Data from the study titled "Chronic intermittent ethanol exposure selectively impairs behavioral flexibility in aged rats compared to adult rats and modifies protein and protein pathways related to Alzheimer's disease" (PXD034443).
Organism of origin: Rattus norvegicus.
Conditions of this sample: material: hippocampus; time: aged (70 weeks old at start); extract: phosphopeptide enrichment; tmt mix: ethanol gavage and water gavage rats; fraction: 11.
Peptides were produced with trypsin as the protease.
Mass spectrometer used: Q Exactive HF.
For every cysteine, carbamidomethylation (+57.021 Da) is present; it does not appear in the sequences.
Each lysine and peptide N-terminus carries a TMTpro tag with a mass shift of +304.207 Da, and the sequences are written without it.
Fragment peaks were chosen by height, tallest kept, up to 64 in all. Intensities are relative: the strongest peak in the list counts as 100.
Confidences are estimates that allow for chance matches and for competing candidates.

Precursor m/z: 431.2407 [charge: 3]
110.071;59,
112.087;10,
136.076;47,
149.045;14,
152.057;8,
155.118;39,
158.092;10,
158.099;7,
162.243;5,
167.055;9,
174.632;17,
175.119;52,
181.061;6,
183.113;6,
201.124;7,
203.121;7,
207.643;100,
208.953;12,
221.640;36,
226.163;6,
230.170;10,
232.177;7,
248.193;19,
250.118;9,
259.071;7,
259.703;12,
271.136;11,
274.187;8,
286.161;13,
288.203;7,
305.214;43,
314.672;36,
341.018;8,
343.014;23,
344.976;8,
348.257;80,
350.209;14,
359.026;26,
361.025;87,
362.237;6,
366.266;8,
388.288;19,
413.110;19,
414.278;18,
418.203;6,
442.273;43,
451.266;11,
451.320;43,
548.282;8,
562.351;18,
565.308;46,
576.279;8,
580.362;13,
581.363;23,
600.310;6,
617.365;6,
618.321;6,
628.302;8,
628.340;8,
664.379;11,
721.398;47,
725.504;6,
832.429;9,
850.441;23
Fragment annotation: 110.071 imm(H), 112.087 imm(R-17), 136.076 imm(Y), 158.092 y1-17, 175.119 y1, 221.640 b1(2+), 286.161 b2(2+), 288.203 y2, 305.214 cleaved tag, 314.672 b3(2+), 414.278 a1, 442.273 b1, 451.266 y3, 548.282 y4-17, 565.308 y4, 628.340 b3, 664.379 y5, 721.398 y6, 832.429 y7-18, 850.441 y7
Proposed sequence: HEGVNYIR
Confidence: 99%
Runners-up: -
Chemical formula: C51[13C]7H91N15[15N]2O16
Monoisotopic mass: 1290.7005 Da
Error: -0.2 ppm
Intensity explained: 41%
Bond coverage: 7 of 7
Source protein: Junctional adhesion molecule C (Jam3, Q68FQ2)
Position in protein: 288-295
Precursor neutral mass: 1290.700 Da
Order not fixed by the main ion series: none